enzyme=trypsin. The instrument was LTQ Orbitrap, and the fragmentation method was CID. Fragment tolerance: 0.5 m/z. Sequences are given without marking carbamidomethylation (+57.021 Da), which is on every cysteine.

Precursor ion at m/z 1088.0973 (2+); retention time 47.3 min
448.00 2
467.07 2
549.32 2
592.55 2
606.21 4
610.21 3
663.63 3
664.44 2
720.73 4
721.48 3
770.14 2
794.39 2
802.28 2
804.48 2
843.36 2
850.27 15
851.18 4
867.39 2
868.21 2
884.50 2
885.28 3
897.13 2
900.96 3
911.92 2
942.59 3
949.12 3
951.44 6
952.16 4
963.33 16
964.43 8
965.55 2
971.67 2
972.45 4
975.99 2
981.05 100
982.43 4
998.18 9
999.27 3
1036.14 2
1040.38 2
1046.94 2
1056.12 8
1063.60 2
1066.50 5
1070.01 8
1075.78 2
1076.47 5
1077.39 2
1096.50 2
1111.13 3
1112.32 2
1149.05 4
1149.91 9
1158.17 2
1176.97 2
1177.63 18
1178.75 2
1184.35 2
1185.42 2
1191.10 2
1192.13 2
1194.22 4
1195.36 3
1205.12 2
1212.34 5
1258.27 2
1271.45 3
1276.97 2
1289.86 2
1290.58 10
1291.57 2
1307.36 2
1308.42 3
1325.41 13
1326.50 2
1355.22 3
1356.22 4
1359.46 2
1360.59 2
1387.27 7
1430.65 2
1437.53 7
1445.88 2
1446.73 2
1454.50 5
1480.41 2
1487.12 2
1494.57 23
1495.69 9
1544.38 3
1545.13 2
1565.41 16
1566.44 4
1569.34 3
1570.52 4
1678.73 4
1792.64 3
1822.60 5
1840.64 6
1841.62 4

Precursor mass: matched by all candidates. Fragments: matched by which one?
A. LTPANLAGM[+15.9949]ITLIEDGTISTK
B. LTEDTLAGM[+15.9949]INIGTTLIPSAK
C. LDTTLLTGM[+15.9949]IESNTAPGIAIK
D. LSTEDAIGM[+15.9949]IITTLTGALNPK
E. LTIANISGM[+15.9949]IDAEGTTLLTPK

A
In terms of matched b and y ions, the counts are 24 for A, 2 for B, 6 for C, 1 for D and 3 for E.

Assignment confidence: 0.90
Matched peaks: 606.21 y6; 610.21 b6; 850.27 y8; 851.18 y8 iso1; 868.21 b9-NH3; 885.28 b9; 963.33 y9; 964.43 y9 iso1; 981.05 y19 2+; 998.18 b10; 999.27 b10 iso1; 1076.47 y10; 1077.39 y10 iso1; 1177.63 y11; 1178.75 y11 iso1; 1212.34 b12; 1290.58 y12; 1291.57 y12 iso1; 1308.42 b13-NH3; 1325.41 b13; 1326.50 b13 iso1; 1454.50 b14; 1494.57 y14; 1495.69 y14 iso1; 1565.41 y15; 1566.44 y15 iso1; 1678.73 y16; 1792.64 y17; 1840.64 b18; 1841.62 b18 iso1